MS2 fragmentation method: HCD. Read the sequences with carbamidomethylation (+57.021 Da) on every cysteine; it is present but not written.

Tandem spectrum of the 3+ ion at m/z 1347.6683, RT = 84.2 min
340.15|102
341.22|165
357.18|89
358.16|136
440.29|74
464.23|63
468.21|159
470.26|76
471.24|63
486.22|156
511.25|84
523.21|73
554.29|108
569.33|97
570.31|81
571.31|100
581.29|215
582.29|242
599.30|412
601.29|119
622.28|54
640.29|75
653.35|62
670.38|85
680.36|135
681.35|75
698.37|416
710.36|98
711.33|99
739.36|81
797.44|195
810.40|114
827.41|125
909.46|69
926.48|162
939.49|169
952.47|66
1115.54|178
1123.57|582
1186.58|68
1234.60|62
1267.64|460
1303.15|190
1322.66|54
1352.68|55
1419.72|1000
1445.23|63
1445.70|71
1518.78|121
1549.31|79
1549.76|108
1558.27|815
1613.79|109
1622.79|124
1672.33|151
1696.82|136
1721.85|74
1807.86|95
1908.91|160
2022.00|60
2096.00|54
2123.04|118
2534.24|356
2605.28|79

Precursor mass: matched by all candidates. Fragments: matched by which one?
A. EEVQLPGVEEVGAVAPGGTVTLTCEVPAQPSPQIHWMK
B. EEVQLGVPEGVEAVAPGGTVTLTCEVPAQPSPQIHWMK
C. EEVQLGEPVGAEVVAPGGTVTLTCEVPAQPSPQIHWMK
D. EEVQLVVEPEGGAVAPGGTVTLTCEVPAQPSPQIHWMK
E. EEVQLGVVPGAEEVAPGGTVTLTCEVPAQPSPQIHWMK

The peptide is EEVQLVVEPEGGAVAPGGTVTLTCEVPAQPSPQIHWMK (D).

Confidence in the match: 99%
Assigned peaks: y3 (464.23), y4 (601.29), y7 (939.49), y9 (1123.57), y11 (1322.66), y12 (1419.72), y12++ (710.36), y13 (1518.78), y15 (1807.86), y16 (1908.91), y17 (2022.00), y18 (2123.04), y23 (2534.24), y23++ (1267.64), y24 (2605.28), y24++ (1303.15), y25++ (1352.68), y28++ (1445.23), y30++ (1558.27), y31++ (1622.79), y32++ (1672.33), y33++ (1721.85), b3 (358.16), b4 (486.22), b5 (599.30), b6 (698.37), b7 (797.44), b8 (926.48), y10-NH3 (1234.60), y30-NH3++ (1549.76), y31-H2O++ (1613.79), b3-H2O (340.15), b4-H2O (468.21), b5-H2O (581.29), b6-H2O (680.36), b6-NH3 (681.35), b8-NH3 (909.46), a5 (571.31), internal-VQL (341.22), internal-EVQ (357.18), internal-VQLV (440.29), internal-EVQL (470.26), internal-PEGGAV (511.25)